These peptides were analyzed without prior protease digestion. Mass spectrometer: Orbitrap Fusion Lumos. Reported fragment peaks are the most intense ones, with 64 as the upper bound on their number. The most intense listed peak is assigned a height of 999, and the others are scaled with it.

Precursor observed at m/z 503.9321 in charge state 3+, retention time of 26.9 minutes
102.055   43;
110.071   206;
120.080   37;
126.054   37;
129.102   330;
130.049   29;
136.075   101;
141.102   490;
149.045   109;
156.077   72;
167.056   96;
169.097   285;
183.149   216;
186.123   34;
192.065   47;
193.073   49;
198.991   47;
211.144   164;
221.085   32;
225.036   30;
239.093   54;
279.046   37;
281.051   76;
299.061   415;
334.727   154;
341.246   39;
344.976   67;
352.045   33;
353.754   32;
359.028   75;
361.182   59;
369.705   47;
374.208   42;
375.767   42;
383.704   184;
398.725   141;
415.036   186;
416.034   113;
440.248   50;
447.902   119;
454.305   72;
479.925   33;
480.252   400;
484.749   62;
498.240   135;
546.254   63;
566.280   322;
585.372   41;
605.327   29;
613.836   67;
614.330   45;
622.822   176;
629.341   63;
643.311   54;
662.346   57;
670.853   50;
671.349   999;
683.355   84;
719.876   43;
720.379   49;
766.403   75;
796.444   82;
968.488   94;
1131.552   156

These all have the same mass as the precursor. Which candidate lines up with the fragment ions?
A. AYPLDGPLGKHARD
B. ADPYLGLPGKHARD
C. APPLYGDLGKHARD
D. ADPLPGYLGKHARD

Choice C (APPLYGDLGKHARD).

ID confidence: 99%
Identified fragments: 110.071 = imm H | 136.075 = imm Y | 141.102 = a2 | 169.097 = b2 | 183.149 = internal-PL-CO | 186.123 = internal-GK | 211.144 = internal-PL | 361.182 = y3 | 374.208 = internal-PLY | 398.725 = y7++ | 447.902 = y12+++ | 480.252 = y13+++ | 484.749 = y9++ | 498.240 = y4 | 546.254 = internal-PLYGD | 566.280 = y10++ | 622.822 = y11++ | 643.311 = internal-PPLYGD | 662.346 = y12-H2O++ | 671.349 = y12++ | 683.355 = y6 | 719.876 = y13++ | 720.379 = y13++ M+1 | 796.444 = y7 | 968.488 = y9 | 1131.552 = y10